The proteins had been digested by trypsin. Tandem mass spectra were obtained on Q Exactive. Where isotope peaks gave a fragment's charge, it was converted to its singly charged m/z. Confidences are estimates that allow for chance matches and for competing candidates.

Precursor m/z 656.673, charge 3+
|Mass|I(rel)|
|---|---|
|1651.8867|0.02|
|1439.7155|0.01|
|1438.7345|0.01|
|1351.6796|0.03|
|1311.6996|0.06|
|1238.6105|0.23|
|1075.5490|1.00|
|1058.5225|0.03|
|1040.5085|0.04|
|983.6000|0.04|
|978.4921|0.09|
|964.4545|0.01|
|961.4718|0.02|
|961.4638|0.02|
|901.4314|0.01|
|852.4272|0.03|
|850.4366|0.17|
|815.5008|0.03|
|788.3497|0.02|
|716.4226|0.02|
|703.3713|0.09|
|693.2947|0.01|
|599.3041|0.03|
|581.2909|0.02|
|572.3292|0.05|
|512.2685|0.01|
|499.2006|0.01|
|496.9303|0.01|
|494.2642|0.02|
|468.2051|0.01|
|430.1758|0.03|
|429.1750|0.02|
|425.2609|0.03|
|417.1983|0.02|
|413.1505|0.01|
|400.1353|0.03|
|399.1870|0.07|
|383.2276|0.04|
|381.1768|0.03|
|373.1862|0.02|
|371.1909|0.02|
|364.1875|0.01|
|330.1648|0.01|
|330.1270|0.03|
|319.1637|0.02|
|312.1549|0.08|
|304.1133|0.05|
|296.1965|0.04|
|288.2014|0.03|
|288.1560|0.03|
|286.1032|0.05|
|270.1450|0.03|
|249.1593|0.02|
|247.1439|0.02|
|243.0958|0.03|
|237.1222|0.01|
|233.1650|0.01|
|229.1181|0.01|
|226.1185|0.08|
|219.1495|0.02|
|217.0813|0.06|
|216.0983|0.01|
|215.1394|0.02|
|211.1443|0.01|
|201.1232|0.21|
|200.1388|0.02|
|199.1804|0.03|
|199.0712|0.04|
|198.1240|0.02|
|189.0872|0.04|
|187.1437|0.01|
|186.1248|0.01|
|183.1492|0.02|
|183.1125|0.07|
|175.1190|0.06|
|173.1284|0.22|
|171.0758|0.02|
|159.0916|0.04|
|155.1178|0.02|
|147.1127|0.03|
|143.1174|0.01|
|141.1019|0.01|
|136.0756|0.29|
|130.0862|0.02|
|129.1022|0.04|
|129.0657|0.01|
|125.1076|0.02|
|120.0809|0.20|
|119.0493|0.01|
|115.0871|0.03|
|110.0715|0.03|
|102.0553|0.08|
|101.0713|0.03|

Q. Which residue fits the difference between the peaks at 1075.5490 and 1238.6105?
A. The gap is 163.0615, which matches tyrosine (Y), residue mass 163.0633.

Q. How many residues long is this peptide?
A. 16 residues.

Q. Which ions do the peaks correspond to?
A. 175.1190: y1+, 288.2014: y2+, 425.2609: y3+, 572.3292: y4+, 703.3713: y5+, 850.4366: y6+, 978.4921: y7+, 1075.5490: y8+, 1238.6105: y9+, 1351.6796: y10+, 1438.7345: y11+, 201.1232: b2+, 330.1648: b3+, 417.1983: b4+, 961.4718: y7-NH3+, 1058.5225: y8-NH3+, 183.1125: b2-H2O+, 312.1549: b3-H2O+, 399.1870: b4-H2O+, 512.2685: b5-H2O+, 599.3041: b6-H2O+, 173.1284: a2+, 189.0872: int SE-CO, 198.1240: int PQ-CO, 199.0712: int SE-H2O, 217.0813: int SE, 226.1185: int PQ, 270.1450: int SLS-H2O, 286.1032: int SES-H2O, 288.1560: int SLS, 304.1133: int SES, 364.1875: int SLY, 373.1862: int PQF, 788.3497: int PQFMFH, 101.0713: imm(Q), 102.0553: imm(E), 110.0715: imm(H), 120.0809: imm(F), 136.0756: imm(Y)

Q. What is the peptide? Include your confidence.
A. {"LSESLSLYPQFMFHLR": "99%"}

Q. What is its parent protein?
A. Protein transport protein SEC23 (sec23b, A0A8M6Z6P7), residues 577 to 592.

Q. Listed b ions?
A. b2, b3 and b4.